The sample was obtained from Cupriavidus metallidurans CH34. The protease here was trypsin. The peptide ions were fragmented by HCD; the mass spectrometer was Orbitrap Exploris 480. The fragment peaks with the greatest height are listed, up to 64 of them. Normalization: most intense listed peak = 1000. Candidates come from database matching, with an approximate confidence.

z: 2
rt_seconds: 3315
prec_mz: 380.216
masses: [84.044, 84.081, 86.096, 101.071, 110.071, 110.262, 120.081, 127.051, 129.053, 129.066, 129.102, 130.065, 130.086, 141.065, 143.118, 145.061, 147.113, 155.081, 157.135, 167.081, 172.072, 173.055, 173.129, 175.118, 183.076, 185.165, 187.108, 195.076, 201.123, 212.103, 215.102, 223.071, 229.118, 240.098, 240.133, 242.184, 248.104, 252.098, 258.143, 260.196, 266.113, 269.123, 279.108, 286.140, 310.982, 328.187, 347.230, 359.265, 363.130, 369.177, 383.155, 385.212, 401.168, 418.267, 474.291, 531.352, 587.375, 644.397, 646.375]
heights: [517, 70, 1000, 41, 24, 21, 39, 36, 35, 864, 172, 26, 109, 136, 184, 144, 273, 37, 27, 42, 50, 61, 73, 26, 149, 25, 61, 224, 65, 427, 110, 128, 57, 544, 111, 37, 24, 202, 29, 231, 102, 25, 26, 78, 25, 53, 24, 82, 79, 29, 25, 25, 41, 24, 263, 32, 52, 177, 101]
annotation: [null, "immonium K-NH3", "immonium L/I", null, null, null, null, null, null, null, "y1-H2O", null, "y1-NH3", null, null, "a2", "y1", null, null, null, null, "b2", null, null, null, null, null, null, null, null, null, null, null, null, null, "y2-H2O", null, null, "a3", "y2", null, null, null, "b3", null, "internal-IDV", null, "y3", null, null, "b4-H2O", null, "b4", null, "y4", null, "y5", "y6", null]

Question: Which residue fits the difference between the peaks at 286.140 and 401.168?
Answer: Here the gap is 115.028, a match for aspartate (D) with its residue mass of 115.027.

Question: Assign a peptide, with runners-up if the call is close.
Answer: N[+0.9840]GIDVLK [0.99]